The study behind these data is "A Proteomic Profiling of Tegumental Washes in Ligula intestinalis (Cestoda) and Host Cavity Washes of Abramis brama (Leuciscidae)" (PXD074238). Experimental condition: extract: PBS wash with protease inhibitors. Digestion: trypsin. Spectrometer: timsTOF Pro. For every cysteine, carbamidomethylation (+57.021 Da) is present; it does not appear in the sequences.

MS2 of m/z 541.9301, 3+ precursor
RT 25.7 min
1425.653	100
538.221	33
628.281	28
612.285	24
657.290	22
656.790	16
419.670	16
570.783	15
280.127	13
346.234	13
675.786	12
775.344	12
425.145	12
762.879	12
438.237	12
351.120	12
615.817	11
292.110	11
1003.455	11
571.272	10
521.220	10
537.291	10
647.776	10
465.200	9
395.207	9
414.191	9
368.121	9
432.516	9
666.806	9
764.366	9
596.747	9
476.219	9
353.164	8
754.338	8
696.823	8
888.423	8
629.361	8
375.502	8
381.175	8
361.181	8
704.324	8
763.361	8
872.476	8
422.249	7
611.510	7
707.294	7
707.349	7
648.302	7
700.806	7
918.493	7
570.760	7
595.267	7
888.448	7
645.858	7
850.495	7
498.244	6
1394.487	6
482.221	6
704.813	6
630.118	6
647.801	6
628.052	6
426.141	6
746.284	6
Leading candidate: VVLGDHDIYNHEGR
ID confidence: 99%
Modified residues: none
Matched intensity: 41%
Bond coverage: 11 of 13
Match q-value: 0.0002
Neutral mass: 1622.768 Da
Residues whose order the peaks leave open: G13-R14
Matched peaks: y3+ (361.181), int DHD (368.121), y4+ (498.244), y9++ (570.760), y5-NH3+ (595.267), y5+ (612.285), y10++ (628.281), y11-H2O++ (647.776), y11++ (656.790), y11++ M+1 (657.290), b12++ (696.823), y12-H2O++ (704.324), y12-NH3++ (704.813), y13-NH3++ (754.338), y6+ (775.344), y7+ (888.423), y8+ (1003.455), y12+ (1425.653)